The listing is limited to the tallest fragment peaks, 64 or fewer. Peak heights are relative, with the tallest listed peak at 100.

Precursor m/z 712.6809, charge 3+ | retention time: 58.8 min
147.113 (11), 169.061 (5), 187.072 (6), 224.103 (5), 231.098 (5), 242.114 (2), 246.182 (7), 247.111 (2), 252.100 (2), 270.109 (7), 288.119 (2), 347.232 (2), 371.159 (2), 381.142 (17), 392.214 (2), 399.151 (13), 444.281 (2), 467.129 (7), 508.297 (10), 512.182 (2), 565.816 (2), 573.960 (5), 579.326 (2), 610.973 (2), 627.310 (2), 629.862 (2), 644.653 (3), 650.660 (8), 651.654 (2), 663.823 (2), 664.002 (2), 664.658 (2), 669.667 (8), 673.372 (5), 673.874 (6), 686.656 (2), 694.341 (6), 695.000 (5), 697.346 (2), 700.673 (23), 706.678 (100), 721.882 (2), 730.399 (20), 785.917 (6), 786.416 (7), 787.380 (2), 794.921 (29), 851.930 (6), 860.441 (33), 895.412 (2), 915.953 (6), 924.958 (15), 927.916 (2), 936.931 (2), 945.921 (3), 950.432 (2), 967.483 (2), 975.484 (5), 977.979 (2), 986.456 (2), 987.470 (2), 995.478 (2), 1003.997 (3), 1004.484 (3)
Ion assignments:
147.113: y_1
246.182: y_2
347.232: y_3
508.297: y_9++
565.816: y_10++
629.862: y_11++
673.372: y_12++
730.399: y_13++
794.921: y_14++
860.441: y_15++
924.958: y_16++
975.484: y_17++
650.660: y_17+++
1003.997: y_18++
669.667: y_18+++
187.072: b_2
288.119: b_3
895.412: b_16++
945.921: b_17++
995.478: b_18++
721.882: y_13-NH3++
785.917: y_14-H2O++
786.416: y_14-NH3++
851.930: y_15-NH3++
915.953: y_16-H2O++
169.061: b_2-H2O
270.109: b_3-H2O
399.151: b_4-H2O
936.931: b_17-H2O++
986.456: b_18-H2O++
706.678: p-H2O+++
231.098: int(TE)
673.874: y_12++ isotope
Call: EGTEMENSKDELARQATVK
Conf.: 99%
Modified residues: none
Molecular formula: C86H146N26O35S
Calculated mass: 2135.0165 Da
Intensity explained: 75%
Cleavages seen: 13 of 18
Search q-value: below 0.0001
Order taken from the database: E11-A16

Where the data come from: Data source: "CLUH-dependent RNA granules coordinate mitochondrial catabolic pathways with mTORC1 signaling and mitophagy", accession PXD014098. This one is from Mus musculus. Experimental condition: material: primary hepatocytes; genotype: liver-specific Cluh knockout. Digestion was done with trypsin. The fragmentation method was HCD, and the measurements were made on Q Exactive.